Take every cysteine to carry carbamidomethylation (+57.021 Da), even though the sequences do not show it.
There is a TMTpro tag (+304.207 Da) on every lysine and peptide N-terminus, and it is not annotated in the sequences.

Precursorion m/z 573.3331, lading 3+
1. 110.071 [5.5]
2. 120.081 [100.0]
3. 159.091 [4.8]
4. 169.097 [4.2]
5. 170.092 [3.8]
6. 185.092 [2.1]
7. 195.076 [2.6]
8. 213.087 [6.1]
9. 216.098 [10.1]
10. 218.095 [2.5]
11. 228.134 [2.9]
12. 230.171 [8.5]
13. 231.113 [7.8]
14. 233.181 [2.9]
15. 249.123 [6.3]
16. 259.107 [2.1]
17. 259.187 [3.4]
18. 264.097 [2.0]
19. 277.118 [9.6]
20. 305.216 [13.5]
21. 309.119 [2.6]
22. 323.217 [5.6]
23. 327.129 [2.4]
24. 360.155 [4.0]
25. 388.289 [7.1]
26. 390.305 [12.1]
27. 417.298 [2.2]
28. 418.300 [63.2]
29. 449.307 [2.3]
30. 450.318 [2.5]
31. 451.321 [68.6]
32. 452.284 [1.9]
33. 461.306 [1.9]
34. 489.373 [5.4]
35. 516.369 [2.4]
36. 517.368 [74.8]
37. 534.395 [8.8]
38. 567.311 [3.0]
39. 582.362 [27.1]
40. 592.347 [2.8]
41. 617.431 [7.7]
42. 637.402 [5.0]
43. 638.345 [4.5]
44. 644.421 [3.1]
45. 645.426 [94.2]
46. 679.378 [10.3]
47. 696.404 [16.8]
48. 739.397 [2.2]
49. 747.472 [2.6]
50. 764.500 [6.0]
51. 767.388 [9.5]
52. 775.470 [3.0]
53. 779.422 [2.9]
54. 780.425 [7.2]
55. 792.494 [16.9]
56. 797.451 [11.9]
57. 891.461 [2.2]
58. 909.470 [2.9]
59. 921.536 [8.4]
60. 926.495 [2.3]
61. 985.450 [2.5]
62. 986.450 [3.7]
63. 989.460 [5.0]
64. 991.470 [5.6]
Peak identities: 120.081 -> immonium F | 645.426 -> b3 | 517.368 -> b2 | 451.321 -> y1 | 418.300 -> b1 | 582.362 -> y2 | 792.494 -> b4 | 696.404 -> y3 | 305.216 -> intact tag | 390.305 -> a1 | 797.451 -> y4 | 679.378 -> y3-NH3 | 216.098 -> internal-TN | 277.118 -> internal-FE | 921.536 -> b5 | 617.431 -> a3 | 780.425 -> y4-NH3 | 249.123 -> internal-FE-CO | 764.500 -> a4 | 489.373 -> a2 | 775.470 -> b4-NH3 | 228.134 -> internal-VQ | 909.470 -> y5-NH3 | 926.495 -> y5 | 259.107 -> internal-FE-H2O
Top candidate: LVQFETNMK
Confidence: 0.99
Chemical formula: C65[13C]14H130N14[15N]4O21S
Theoretical neutral mass: 1716.9730 Da
Share of listed intensity explained: 79%
Organism: Homo sapiens
Precursor neutral mass: 1716.977 Da
Order taken from the database: none

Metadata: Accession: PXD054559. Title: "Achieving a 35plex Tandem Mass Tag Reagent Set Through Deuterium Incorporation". The material is from Homo sapiens. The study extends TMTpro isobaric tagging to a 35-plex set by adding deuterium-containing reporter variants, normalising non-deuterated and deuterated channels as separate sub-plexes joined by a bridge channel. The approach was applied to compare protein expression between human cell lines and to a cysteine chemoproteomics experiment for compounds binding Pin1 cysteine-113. Sample conditions: material: cells. Proteolysis: trypsin. Fragment ions were generated by HCD.